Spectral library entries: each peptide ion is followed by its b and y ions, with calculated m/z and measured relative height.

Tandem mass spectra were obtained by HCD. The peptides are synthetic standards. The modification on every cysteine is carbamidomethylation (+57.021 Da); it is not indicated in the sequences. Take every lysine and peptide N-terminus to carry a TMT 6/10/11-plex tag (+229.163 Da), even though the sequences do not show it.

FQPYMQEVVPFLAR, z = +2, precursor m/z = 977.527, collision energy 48
175.119 57% (y1)
246.156 9% (y2)
359.240 7% (y3)
377.239 100% (b1)
401.253 2% (y7 2+)
505.297 81% (b2)
506.309 12% (y4)
602.350 6% (b3)
603.361 23% (y5)
702.430 5% (y6)
765.413 27% (b4)
801.498 6% (y7)
896.454 12% (b5)
930.541 2% (y8)
1024.512 7% (b6)
1058.599 2% (y9)
1153.555 6% (b7)
1189.640 2% (y10)
1352.703 2% (y11)
1449.756 2% (y12)

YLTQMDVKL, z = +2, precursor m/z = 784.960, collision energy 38
393.234 96% (b1)
489.360 35% (y2)
506.318 51% (b2)
588.428 100% (y3)
607.365 33% (b3)
703.455 20% (y4)
735.424 36% (b4)
834.496 26% (y5)
866.464 19% (b5)
962.554 12% (y6)
981.491 87% (b6)
1063.602 34% (y7)
1080.560 19% (b7)
1176.686 26% (y8)

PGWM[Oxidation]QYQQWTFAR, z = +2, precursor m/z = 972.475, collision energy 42
175.119 100% (y1)
246.156 19% (y2)
327.223 6% (b1)
384.244 95% (b2)
393.224 33% (y3)
494.272 21% (y4)
570.324 67% (b3)
680.352 21% (y5)
717.359 9% (b4)
808.410 13% (y6)
845.418 12% (b5)
936.469 9% (y7)
1008.481 4% (b6)
1099.532 14% (y8)
1227.591 16% (y9)

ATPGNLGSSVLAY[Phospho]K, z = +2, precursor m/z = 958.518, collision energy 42
301.207 100% (b1)
376.276 46% (y1)
402.255 80% (b2)
556.329 10% (b4)
619.305 25% (y2)
670.372 30% (b5)
690.343 32% (y3)
783.456 8% (b6)
803.427 24% (y4)
808.418 2% (y13 2+)
840.478 5% (b7)
902.495 7% (y5)
927.510 6% (b8)
989.527 6% (y6)
1014.542 10% (b9)
1076.559 3% (y7)
1113.610 7% (b10)
1133.581 8% (y8)
1226.694 4% (b11)
1246.665 3% (y9)
1297.731 3% (b12)
1417.729 2% (y11)
1514.782 3% (y12)

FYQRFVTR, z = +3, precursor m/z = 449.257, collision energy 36
175.119 85% (y1)
261.655 2% (y4 2+)
276.167 38% (y2)
339.706 6% (y5 2+)
375.235 51% (y3)
377.239 87% (b1)
403.735 6% (y6 2+)
412.734 55% (b4 2+)
485.267 25% (y7 2+)
486.269 26% (b5 2+)
522.303 100% (y4)
535.803 19% (b6 2+)
540.302 67% (b2)
586.327 23% (b7 2+)
668.361 27% (b3)
806.463 1% (y6)
969.526 2% (y7)
971.530 3% (b5)

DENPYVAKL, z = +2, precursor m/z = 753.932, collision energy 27
345.197 40% (b1)
460.294 1% (y6 2+)
474.240 68% (b2)
489.360 26% (y2)
560.397 43% (y3)
588.283 81% (b3)
659.465 16% (y4)
685.335 7% (b4)
688.385 100% (b8 2+)
822.529 6% (y5)
848.399 16% (b5)
919.581 44% (y6)
947.467 18% (b6)
1018.504 10% (b7)
1033.624 22% (y7)
1162.667 11% (y8)

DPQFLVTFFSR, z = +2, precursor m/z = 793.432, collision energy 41
175.119 26% (y1)
262.151 7% (y2)
345.197 100% (b1)
409.219 6% (y3)
442.250 4% (b2)
556.288 8% (y4)
570.308 30% (b3)
657.336 11% (y5)
717.377 40% (b4)
756.404 10% (y6)
830.461 24% (b5)
869.488 9% (y7)
929.529 9% (b6)
1016.556 11% (y8)
1030.577 4% (b7)
1144.615 4% (y9)
1241.668 72% (y10)

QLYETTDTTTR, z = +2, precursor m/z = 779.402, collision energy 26
175.119 21% (y1)
276.167 3% (y2)
358.229 45% (b1)
377.214 3% (y3)
471.313 28% (b2)
478.262 100% (y4)
593.289 3% (y5)
634.376 16% (b3)
694.337 4% (y6)
763.419 21% (b4)
795.384 21% (y7)
864.466 6% (b5)
924.427 13% (y8)
965.514 4% (b6)
1080.541 83% (b7)
1087.490 27% (y9)
1181.589 7% (b8)
1200.574 29% (y10)
1282.636 4% (b9)
1383.684 9% (b10)

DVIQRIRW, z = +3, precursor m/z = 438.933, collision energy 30
205.097 9% (y1)
237.645 2% (y3 2+)
315.695 4% (y4 2+)
345.197 68% (b1)
361.198 8% (y2)
379.725 6% (y5 2+)
421.258 37% (b5 2+)
436.267 4% (y6 2+)
444.266 100% (b2)
474.282 18% (y3)
477.800 12% (b6 2+)
485.801 84% (y7 2+)
555.851 4% (b7 2+)
557.350 23% (b3)
685.408 3% (b4)

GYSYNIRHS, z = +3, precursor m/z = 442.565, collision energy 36
106.050 6% (y1)
243.109 16% (y2)
287.192 21% (b1)
399.210 13% (y3)
450.255 67% (b2)
512.294 22% (y4)
537.287 100% (b3)
542.293 9% (b7 2+)
626.337 40% (y5)
700.350 16% (b4)
789.400 10% (y6)
814.393 18% (b5)
927.477 6% (b6)

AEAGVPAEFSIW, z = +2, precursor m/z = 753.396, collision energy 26
205.097 8% (y1)
318.181 6% (y2)
558.308 4% (b4)
657.377 100% (b5)
825.467 13% (b7)
849.414 4% (y7)
954.509 25% (b8)
1101.578 8% (b9)
1188.610 17% (b10)
1301.694 5% (b11)

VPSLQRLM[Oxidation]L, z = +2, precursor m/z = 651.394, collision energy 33
279.137 4% (y2)
329.239 100% (b1)
392.221 1% (y3)
455.787 11% (b6 2+)
487.279 4% (y8 2+)
512.329 3% (b7 2+)
513.323 3% (b3)
585.847 7% (b8 2+)
626.407 6% (b4)
676.381 1% (y5)
754.466 3% (b5)
789.465 1% (y6)
876.497 2% (y7)
910.567 14% (b6)
973.550 50% (y8)

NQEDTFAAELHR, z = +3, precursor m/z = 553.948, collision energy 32
156.593 1% (y2 2+)
175.119 21% (y1)
213.135 3% (y3 2+)
277.656 3% (y4 2+)
312.178 16% (y2)
313.174 14% (y5 2+)
344.213 9% (b1)
348.693 16% (y6 2+)
422.227 9% (y7 2+)
425.262 30% (y3)
472.272 27% (b2)
472.751 3% (y8 2+)
554.305 59% (y4)
601.314 22% (b3)
625.342 93% (y5)
696.379 100% (y6)
716.341 62% (b4)
817.389 82% (b5)
843.447 29% (y7)
944.495 8% (y8)
964.457 17% (b6)
1035.495 7% (b7)
1059.522 4% (y9)
1106.532 2% (b8)
1235.574 2% (b9)

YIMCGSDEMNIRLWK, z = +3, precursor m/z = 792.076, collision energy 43
376.276 74% (y1)
393.234 100% (b1)
472.816 4% (y5 2+)
506.318 53% (b2)
562.355 39% (y2)
595.357 10% (y7 2+)
637.358 29% (b3)
659.879 14% (y8 2+)
675.439 22% (y3)
797.389 8% (b4)
854.410 4% (b5)
869.434 4% (y12 2+)
934.955 3% (y13 2+)
941.442 2% (b6)
991.497 3% (y14 2+)
1056.469 15% (b7)
1185.512 6% (b8)
1316.552 2% (b9)